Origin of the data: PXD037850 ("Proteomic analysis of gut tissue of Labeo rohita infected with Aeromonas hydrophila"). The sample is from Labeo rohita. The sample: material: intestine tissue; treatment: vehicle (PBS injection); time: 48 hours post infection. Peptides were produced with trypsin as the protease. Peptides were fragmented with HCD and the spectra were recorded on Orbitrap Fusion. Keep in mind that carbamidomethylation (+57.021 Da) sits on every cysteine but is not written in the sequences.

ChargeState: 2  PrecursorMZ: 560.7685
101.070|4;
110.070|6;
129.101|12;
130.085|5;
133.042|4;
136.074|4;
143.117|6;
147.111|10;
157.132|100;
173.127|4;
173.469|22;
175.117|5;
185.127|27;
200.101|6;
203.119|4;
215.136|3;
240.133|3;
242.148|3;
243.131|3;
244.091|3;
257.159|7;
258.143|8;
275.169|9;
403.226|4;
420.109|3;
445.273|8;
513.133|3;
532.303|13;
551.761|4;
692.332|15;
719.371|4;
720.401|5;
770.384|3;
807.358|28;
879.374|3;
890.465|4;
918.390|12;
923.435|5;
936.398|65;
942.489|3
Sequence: AIEDCSGLQK
Reliability: almost certain, 99%
Modifications: only the fixed ones; Chemical formula: C45H77N13O18S; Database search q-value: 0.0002
Annotation:
  101.070 Q immonium
  129.101 y1-H2O
  130.085 y1-NH3
  133.042 C(cam) immonium
  147.111 y1
  157.132 a2
  185.127 b2
  215.136 internal IE-CO
  242.148 internal LQ
  243.131 internal IE
  257.159 y2-H2O
  258.143 y2-NH3
  275.169 y2
  445.273 y4
  532.303 y5
  551.761 precursor-H2O++
  692.332 y6
  807.358 y7
  918.390 y8-H2O
  936.398 y8